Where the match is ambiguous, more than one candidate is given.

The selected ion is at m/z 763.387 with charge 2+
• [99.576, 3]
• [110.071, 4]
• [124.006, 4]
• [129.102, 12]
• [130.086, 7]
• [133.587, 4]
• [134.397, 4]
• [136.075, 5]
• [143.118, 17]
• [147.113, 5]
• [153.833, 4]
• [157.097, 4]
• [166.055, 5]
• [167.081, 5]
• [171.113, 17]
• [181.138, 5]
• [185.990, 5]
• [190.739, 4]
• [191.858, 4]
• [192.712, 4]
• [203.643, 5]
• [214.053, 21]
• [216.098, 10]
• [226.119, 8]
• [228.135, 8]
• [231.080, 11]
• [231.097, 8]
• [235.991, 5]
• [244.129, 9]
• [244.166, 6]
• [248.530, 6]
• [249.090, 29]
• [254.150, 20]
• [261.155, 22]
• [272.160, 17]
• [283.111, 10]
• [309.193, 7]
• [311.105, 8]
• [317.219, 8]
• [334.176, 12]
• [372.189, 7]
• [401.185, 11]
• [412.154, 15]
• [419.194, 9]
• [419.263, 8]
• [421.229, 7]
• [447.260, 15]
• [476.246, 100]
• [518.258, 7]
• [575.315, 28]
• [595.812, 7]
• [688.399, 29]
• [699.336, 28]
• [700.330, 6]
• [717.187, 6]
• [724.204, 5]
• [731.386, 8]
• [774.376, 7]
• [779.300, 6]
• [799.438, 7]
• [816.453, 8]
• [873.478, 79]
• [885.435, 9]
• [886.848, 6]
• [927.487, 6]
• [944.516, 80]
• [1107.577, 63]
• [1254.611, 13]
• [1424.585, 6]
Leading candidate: GITM[+15.9949]YAGQLVSQNK
Assignment confidence: 99%
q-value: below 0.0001; Observed mass: 1524.759 Da; Residues the ladder does not order: G1-I2, S11-Q12
Identified fragments: y1-H2O (129.102), y1-NH3 (130.086), immonium Y (136.075), a2 (143.118), y1 (147.113), b2 (171.113), internal-SQ (216.098), internal-TM[+15.9949]-H2O (231.080), y2-NH3 (244.129), a3 (244.166), internal-TM[+15.9949] (249.090), b3-H2O (254.150), y2 (261.155), b3 (272.160), internal-M[+15.9949]Y-CO (283.111), internal-M[+15.9949]Y (311.105), y3-NH3 (372.189), b4-H2O (401.185), internal-TM[+15.9949]Y (412.154), b4 (419.194), y4 (476.246), b5-CH4SO (518.258), y5 (575.315), y6 (688.399), precursor-CH4SO^2 (731.386), b8-CH4SO (774.376), y7-NH3 (799.438), y7 (816.453), y8 (873.478), y9-NH3 (927.487), y9 (944.516), y10 (1107.577), y11 (1254.611)

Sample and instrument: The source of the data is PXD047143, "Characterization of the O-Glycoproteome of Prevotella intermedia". The analysed material came from Prevotella intermedia ATCC 25611 = DSM 20706. Sample conditions: strain: ATCC 25611. Proteolysis was carried out with trypsin. For these measurements the instrument was Orbitrap Fusion Lumos.